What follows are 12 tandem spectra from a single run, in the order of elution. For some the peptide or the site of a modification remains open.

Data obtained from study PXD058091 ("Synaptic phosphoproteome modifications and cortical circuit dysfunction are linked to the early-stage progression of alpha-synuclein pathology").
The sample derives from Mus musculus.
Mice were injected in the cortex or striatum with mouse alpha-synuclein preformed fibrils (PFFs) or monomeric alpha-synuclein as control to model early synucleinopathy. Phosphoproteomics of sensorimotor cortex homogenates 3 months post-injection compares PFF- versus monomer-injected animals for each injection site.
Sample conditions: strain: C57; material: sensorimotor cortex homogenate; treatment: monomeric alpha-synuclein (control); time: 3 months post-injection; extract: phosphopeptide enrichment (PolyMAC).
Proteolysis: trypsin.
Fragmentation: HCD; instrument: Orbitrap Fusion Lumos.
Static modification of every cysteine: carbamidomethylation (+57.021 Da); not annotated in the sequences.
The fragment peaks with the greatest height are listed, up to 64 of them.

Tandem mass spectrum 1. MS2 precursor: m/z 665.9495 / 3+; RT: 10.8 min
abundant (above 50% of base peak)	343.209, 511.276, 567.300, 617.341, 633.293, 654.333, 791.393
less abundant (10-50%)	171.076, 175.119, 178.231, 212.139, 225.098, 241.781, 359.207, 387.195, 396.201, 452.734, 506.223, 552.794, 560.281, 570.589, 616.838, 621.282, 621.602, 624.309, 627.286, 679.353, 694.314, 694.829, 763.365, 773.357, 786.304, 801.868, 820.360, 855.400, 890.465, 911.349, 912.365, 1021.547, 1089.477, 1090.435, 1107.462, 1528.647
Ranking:
  STANHDSES(ph)PVHSPSAHR 0.70
  STANHDS(ph)ESPVHSPSAHR 0.15
Same sequence; the site is what is uncertain.
Precursor neutral mass: 1994.827 Da
Peak labels, assuming the first: 567.300 [y(5)]; 654.333 [y(6)]; 791.393 [y(7)]; 633.293 [parent-H3PO4^3]; 396.201 [y(7)^2]; 175.119 [y(1)]; 387.195 [y(7)-H2O^2]; 911.349 [b(17)^2]; 1107.462 [b(11)-H3PO4]; 225.098 [internal-HS]; 855.400 [y(16)-H3PO4^2]; 694.314 [y(13)-H3PO4^2]; 171.076 [b(2)-H2O]; 890.465 [y(8)]

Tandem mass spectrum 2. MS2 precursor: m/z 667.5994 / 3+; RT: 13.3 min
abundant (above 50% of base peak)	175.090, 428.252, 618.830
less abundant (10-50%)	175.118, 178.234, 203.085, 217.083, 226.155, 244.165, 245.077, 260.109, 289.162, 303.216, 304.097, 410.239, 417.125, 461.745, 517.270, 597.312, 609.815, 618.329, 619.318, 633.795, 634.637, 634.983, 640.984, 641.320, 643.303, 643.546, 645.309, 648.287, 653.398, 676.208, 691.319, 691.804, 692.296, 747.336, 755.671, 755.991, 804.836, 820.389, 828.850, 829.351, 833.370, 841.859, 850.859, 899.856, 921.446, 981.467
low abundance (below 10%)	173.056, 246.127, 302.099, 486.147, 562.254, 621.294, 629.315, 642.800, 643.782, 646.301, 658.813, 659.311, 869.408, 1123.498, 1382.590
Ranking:
  AMGDEDSGDSDTS(ph)PKPSPK 0.95
Explained intensity: 42%
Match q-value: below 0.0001
Precursor neutral mass: 1999.776 Da
Peak labels: 175.090 [a(2)]; 428.252 [y(4)]; 244.165 [y(2)]; 653.398 [y(6)]; 899.856 [y(17)^2]; 691.804 [y(13)^2]; 203.085 [b(2)]; 410.239 [y(4)-H2O]; 850.859 [y(17)-H3PO4^2]; 226.155 [y(2)-H2O]; 648.287 [y(12)^2]; 921.446 [y(8)]; 260.109 [b(3)]; 304.097 [internal-MGD]; 804.836 [y(15)-H2O^2]; 417.125 [internal-GDED]; 820.389 [y(7)]; 1382.590 [y(13)]; 642.800 [y(13)-H3PO4^2]; 302.099 [internal-GDE]; 562.254 [y(10)^2]; 1123.498 [y(10)]

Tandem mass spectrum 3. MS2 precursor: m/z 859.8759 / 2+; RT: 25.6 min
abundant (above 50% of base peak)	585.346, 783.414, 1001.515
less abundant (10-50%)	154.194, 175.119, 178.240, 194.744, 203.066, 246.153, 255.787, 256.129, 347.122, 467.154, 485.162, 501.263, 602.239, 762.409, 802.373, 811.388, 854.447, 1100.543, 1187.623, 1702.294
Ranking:
  DSGSSSVFAES(ph)PGGKAR 0.99
Explained intensity: 65%
Precursor neutral mass: 1717.737 Da
Peak labels: 1001.515 [y(10)-H3PO4]; 585.346 [y(6)]; 783.414 [y(8)-H3PO4]; 854.447 [y(9)-H3PO4]; 802.373 [y(16)^2]; 1187.623 [y(12)-H3PO4]; 175.119 [y(1)]; 246.153 [y(2)]; 602.239 [b(7)-H2O]; 501.263 [y(10)-H3PO4^2]; 203.066 [b(2)]; 347.122 [b(4)]

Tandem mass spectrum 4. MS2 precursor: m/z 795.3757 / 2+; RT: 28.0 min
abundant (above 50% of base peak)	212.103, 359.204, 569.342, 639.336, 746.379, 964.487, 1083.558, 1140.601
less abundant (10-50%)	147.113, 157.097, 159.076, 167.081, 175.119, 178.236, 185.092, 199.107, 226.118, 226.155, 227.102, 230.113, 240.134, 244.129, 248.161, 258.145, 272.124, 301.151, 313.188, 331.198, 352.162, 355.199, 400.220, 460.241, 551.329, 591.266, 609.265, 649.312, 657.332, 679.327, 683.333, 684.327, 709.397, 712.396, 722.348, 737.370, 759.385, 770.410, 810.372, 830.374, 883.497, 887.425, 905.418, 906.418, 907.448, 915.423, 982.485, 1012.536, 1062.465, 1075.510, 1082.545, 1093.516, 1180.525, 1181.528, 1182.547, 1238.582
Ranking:
  VDHGAEIITQS(ph)PSR 0.80
  VDHGAEIIT(ph)QSPSR 0.10
Same sequence; the site is what is uncertain.
Precursor neutral mass: 1588.737 Da
Peak labels, assuming the first: 1140.601 [y(11)-H3PO4]; 746.379 [parent-H3PO4^2]; 639.336 [y(12)-H3PO4^2]; 359.204 [y(3)]; 352.162 [b(3)]; 770.410 [y(7)-H3PO4]; 609.265 [b(6)]; 175.119 [y(1)]; 1012.536 [y(9)-H3PO4]; 657.332 [y(6)-H3PO4]; 722.348 [b(7)]; 883.497 [y(8)-H3PO4]; 1238.582 [y(11)]

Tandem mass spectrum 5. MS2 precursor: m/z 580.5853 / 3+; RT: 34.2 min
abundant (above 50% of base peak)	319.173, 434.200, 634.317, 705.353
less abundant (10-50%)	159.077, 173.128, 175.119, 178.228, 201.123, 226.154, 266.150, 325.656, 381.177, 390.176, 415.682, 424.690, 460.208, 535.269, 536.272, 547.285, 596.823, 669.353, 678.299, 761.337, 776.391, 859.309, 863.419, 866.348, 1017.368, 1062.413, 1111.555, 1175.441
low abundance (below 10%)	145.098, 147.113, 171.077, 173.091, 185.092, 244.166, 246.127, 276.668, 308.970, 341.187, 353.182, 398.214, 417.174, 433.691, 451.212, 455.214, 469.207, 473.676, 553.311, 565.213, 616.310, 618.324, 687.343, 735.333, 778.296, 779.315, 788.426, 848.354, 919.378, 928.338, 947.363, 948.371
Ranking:
  S(ph)RTAS(ph)LTSAASIDGSR 0.65
  SRT(ph)AS(ph)LTSAASIDGSR 0.30
Same sequence; the site is what is uncertain.
Precursor neutral mass: 1738.734 Da
Peak labels, assuming the first: 434.200 [y(4)]; 705.353 [y(7)]; 634.317 [y(6)]; 319.173 [y(3)]; 547.285 [y(5)]; 173.128 [internal-SI-CO]; 776.391 [y(8)]; 678.299 [b(6)-H3PO4]; 863.419 [y(9)]; 390.176 [b(7)-H3PO4^2]; 175.119 [y(1)]; 201.123 [internal-SI]; 1175.441 [b(11)-H2O]; 159.077 [internal-SA]; 859.309 [b(7)-H2O]; 417.174 [y(4)-NH3]; 469.207 [b(9)-H3PO4^2]; 616.310 [y(6)-H2O]; 687.343 [y(7)-H2O]; 353.182 [y(7)^2]; 145.098 [internal-TA-CO]; 173.091 [internal-TA]; 433.691 [b(8)-H3PO4^2]; 398.214 [b(4)-H3PO4]; 473.676 [b(8)-H2O^2]; 565.213 [b(5)-H3PO4]

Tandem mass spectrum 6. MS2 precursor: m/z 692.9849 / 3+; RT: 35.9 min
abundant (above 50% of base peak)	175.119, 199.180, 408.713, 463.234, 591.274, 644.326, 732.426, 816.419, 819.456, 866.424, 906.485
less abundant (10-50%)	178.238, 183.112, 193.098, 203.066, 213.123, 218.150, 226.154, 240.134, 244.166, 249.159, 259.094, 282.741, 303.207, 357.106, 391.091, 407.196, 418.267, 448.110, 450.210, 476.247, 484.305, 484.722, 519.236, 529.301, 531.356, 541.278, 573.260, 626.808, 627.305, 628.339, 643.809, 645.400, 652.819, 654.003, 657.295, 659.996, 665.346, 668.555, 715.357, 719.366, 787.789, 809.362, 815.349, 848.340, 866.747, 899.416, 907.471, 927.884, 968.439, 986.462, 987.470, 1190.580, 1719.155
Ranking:
  KSAELDAS(ph)DSSSSSNLSLAK 0.85
  KSAELDASDS(ph)SSSSNLSLAK 0.10
Same sequence; the site is what is uncertain.
Explained intensity: 29%
Precursor neutral mass: 2075.933 Da
Peak labels, assuming the first: 819.456 [y(8)]; 644.326 [b(6)]; 906.485 [y(9)]; 732.426 [y(7)]; 899.416 [b(9)-H3PO4]; 715.357 [b(7)]; 450.210 [b(9)-H3PO4^2]; 218.150 [y(2)]; 645.400 [y(6)]; 531.356 [y(5)]; 987.470 [b(10)-H3PO4 iso1]; 529.301 [b(5)]; 418.267 [y(4)]; 986.462 [b(10)-H3PO4]; 627.305 [b(6)-NH3]

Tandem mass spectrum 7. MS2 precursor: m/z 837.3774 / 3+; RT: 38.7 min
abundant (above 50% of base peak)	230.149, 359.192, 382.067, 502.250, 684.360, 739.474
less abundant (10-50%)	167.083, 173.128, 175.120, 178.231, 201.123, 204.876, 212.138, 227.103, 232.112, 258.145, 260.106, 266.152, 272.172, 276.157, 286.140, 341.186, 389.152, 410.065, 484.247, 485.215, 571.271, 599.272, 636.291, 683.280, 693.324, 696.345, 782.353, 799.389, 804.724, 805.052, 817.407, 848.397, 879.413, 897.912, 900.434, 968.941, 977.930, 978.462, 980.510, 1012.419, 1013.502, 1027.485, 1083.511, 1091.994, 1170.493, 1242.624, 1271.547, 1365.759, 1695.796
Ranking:
  TKEVCVSGGDHTQLTDLS(ph)PEEK 0.99
Explained intensity: 58%
Precursor neutral mass: 2509.110 Da
Peak labels: 359.192 [b(3)]; 230.149 [b(2)]; 684.360 [y(6)-H3PO4]; 502.250 [y(4)]; 805.052 [parent-H3PO4^3 iso1]; 900.434 [b(9)-H2O]; 848.397 [y(16)-H3PO4^2]; 977.930 [y(18)-H3PO4^2]; 276.157 [y(2)]; 1013.502 [y(9)-H3PO4]; 1091.994 [y(20)-H3PO4^2]; 258.145 [y(2)-H2O]; 341.186 [b(3)-H2O]; 227.103 [internal-PE]; 1242.624 [y(11)-H3PO4]; 571.271 [y(5)-H3PO4]; 212.138 [b(2)-H2O]; 1027.485 [y(19)-H3PO4^2]; 260.106 [internal-VC]; 286.140 [y(5)-H3PO4^2]; 1271.547 [b(12)]; 232.112 [internal-VC-CO]; 1695.796 [y(16)-H3PO4]; 804.724 [parent-H3PO4^3]; 484.247 [y(4)-H2O]; 897.912 [y(17)-H3PO4^2]; 485.215 [y(4)-NH3]; 799.389 [y(7)-H3PO4]; 636.291 [b(12)^2]

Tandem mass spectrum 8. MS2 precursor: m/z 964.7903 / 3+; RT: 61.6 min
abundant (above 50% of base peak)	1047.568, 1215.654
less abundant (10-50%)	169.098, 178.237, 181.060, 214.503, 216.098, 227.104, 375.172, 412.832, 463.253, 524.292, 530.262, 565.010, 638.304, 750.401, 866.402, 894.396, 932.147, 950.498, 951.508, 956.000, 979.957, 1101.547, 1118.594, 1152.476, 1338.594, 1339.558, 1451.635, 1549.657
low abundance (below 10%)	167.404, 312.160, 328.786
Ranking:
  SQES(ph)LTEHPSEMLKPAPSISSISQTK 0.50
  SQESLT(ph)EHPSEMLKPAPSISSISQTK 0.20
  SQESLTEHPS(ph)EMLKPAPSISSISQTK 0.10
  S(ph)QESLTEHPSEMLKPAPSISSISQTK 0.05
Same sequence; the site is what is uncertain.
Precursor neutral mass: 2891.349 Da
Peak labels, assuming the first: 1215.654 [y(12)]; 1047.568 [y(10)]; 894.396 [b(8)-H3PO4]; 216.098 [b(2)]; 1451.635 [b(13)-H3PO4]; 524.292 [y(10)^2]; 750.401 [y(7)]; 1118.594 [y(11)]; 463.253 [y(4)]; 932.147 [parent-H3PO4^3]; 951.508 [y(9) iso1]; 950.498 [y(9)]; 169.098 [internal-PA]

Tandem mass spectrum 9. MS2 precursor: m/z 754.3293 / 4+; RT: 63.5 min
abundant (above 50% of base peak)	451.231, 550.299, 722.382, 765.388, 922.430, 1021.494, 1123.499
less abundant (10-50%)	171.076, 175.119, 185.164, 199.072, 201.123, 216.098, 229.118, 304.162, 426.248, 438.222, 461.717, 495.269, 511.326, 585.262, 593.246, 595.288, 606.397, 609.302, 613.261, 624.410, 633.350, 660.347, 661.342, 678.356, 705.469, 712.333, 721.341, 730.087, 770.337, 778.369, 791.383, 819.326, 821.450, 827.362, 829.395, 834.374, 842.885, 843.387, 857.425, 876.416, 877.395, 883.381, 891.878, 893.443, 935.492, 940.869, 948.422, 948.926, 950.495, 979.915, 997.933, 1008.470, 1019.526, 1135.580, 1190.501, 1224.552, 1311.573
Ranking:
  S(ph)RSLS(ph)PGRSPSSYDNEIVMMNHVYK 0.25
  SRSLS(ph)PGRS(ph)PSSYDNEIVMMNHVYK 0.15
  SRS(ph)LS(ph)PGRSPSSYDNEIVMMNHVYK 0.10
Same sequence; the site is what is uncertain.
Precursor neutral mass: 3013.288 Da
Peak labels, assuming the first: 1021.494 [y(8)]; 922.430 [y(7)]; 891.878 [b(16)-H3PO4^2]; 593.246 [b(10)^2]; 940.869 [b(16)^2]; 770.337 [b(14)-H3PO4^2]; 791.383 [y(6)]; 819.326 [b(14)^2]; 948.926 [b(17)-H3PO4^2 iso1]; 827.362 [b(15)-H3PO4^2]; 660.347 [y(5)]; 495.269 [internal-PGRSP]; 948.422 [b(17)-H3PO4^2]; 461.717 [y(7)^2]; 426.248 [b(4)-H3PO4]

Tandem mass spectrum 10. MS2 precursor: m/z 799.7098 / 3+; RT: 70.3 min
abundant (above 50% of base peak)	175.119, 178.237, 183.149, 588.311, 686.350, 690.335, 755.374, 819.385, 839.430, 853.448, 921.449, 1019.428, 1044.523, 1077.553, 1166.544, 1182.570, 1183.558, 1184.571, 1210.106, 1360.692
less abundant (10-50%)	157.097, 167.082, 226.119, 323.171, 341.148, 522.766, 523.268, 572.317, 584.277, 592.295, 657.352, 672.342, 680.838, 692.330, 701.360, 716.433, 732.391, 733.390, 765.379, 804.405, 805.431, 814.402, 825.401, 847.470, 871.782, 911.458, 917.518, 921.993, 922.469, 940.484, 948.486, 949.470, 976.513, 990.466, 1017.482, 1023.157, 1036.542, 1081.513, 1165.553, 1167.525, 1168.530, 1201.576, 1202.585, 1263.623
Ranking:
  SRQSLNS(ph)PSPGETEMDLLVTR 0.95
Explained intensity: 24%
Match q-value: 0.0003
Precursor neutral mass: 2396.108 Da
Peak labels: 755.374 [b(7)-H3PO4]; 1077.553 [y(9)]; 1019.428 [b(9)-H2O]; 175.119 [y(1)]; 1360.692 [y(12)]; 686.350 [b(6)]; 680.838 [y(12)^2]; 1263.623 [y(11)]; 976.513 [y(8)]; 847.470 [y(7)]; 716.433 [y(6)]; 572.317 [b(5)]; 672.342 [y(12)-NH3^2]

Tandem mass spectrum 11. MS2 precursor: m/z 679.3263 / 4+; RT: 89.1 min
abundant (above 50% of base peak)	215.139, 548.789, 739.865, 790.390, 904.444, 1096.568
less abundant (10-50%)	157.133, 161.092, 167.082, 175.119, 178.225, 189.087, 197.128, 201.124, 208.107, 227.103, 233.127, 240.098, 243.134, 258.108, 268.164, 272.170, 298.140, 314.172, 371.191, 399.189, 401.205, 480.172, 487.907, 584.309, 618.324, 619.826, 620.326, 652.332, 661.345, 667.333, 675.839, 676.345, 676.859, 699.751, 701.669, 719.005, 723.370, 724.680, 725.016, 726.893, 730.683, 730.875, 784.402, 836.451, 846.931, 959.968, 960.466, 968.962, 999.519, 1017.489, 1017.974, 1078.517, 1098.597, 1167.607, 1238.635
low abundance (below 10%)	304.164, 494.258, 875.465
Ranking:
  ELALSS(ph)PEDLTQDFEELKREER 0.65
  ELALS(ph)SPEDLTQDFEELKREER 0.25
Same sequence; the site is what is uncertain.
Precursor neutral mass: 2713.276 Da
Peak labels, assuming the first: 790.390 [y(12)^2]; 904.444 [y(14)^2]; 739.865 [y(11)^2]; 215.139 [a(2)]; 618.324 [y(9)^2]; 676.345 [y(10)^2 iso1]; 675.839 [y(10)^2]; 846.931 [y(13)^2]; 968.962 [y(15)^2]; 243.134 [b(2)]; 1017.489 [y(16)^2]; 175.119 [y(1)]; 960.466 [y(15)-H2O^2 iso1]; 314.172 [b(3)]; 959.968 [y(15)-H2O^2]; 304.164 [y(2)]

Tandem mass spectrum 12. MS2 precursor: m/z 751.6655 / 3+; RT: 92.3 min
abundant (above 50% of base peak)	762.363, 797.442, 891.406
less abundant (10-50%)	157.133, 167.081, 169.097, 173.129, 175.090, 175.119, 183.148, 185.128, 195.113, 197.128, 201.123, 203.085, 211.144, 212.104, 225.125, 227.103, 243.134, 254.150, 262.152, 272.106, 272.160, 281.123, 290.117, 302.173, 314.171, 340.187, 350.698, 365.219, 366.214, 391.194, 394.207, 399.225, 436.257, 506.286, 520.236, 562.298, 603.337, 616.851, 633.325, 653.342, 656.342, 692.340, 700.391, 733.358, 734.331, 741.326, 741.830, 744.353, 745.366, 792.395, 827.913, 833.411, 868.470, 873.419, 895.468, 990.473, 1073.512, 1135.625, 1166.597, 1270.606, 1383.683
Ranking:
  AMSIASILT(ph)NT(ph)VEELEESR 0.55
  AMSIAS(ph)ILTNT(ph)VEELEESR 0.30
  AMSIAS(ph)ILT(ph)NTVEELEESR 0.10
Same sequence; the site is what is uncertain.
Precursor neutral mass: 2251.975 Da
Peak labels, assuming the first: 891.406 [y(7)]; 762.363 [y(6)]; 633.325 [y(5)]; 175.090 [a(2)]; 520.236 [y(4)]; 1073.512 [y(9)-H3PO4]; 990.473 [y(8)]; 262.152 [y(2)]; 203.085 [b(2)]; 175.119 [y(1)]; 391.194 [y(3)]; 272.106 [b(3)-H2O]; 254.150 [internal-SIA-H2O]; 290.117 [b(3)]; 272.160 [internal-SIA]; 744.353 [y(6)-H2O]; 741.830 [y(12)-H3PO4^2 iso1]; 656.342 [b(7)-H2O]; 741.326 [y(12)-H3PO4^2]